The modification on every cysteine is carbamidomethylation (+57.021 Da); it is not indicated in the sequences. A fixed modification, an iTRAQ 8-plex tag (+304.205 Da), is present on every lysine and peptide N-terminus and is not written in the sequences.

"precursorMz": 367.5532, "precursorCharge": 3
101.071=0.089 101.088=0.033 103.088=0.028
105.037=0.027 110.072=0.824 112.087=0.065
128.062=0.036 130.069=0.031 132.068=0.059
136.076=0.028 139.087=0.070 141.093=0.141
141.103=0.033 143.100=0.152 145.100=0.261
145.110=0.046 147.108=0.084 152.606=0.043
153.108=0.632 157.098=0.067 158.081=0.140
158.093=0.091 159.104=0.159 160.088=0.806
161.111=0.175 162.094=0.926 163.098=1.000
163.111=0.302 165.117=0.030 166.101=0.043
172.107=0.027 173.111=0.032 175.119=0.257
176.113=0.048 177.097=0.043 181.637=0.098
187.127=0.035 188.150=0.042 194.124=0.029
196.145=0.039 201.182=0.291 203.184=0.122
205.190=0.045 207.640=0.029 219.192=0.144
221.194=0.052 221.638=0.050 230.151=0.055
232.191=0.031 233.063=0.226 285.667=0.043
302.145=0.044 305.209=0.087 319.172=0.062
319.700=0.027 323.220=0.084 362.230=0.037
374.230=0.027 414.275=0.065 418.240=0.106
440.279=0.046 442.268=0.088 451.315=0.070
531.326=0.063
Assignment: HQIVGSR
ID confidence: 0.85
Molecular formula: C40[13C]7H81N16[15N]O13
Calculated monoisotopic mass: 1099.6405 Da
Cleavages seen: 5 of 6
Protein's organism: Homo sapiens
Observed mass: 1099.638 Da
Fragment assignments: {"imm(Q)": 101.071, "imm(H)": 110.072, "imm(R-NH3)": 112.087, "y1-NH3": 158.093, "y3^2": 160.088, "y1": 175.119, "b1^2": 221.638, "b2^2": 285.667, "y3-NH3": 302.145, "y3": 319.172, "a1": 414.275, "y4": 418.240, "b1": 442.268, "y5": 531.326}

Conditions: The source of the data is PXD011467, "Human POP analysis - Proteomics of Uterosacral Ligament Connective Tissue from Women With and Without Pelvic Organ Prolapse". Organism(s): Homo sapiens. Recorded for this sample: material: uterosacral ligament connective tissue. Protease for the digest: trypsin. These spectra were measured on Q Exactive.